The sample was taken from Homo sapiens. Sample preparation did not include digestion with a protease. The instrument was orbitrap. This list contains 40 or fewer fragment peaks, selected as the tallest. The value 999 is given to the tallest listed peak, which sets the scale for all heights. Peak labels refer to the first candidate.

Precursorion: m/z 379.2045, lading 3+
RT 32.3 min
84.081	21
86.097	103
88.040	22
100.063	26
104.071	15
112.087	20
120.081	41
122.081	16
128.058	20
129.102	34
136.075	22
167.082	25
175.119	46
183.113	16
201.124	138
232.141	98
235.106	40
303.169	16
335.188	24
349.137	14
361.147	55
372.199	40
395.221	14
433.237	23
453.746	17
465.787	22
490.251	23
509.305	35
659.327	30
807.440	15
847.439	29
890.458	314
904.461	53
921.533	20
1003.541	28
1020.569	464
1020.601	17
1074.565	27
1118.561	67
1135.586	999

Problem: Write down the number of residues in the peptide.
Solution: Its length is 9 residues.

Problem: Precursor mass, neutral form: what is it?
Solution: First m/z − 1.00728, then × 3: 1134.592 Da.

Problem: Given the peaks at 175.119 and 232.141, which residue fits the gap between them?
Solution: Measured gap 57.022 versus residue mass 57.021: a match to glycine (G).

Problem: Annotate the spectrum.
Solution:
86.097	Imm-L/I
88.040	a1
112.087	Imm-R-NH3
120.081	Imm-F
175.119	y1
201.124	a2
232.141	y2
303.169	y7³⁺
372.199	y6-NH3²⁺
395.221	b6²⁺
890.458	y7-NH3
904.461	b7
1003.541	y8-NH3
1020.569	y8

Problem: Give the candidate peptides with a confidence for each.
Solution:
- DLFRRTDGR (0.98)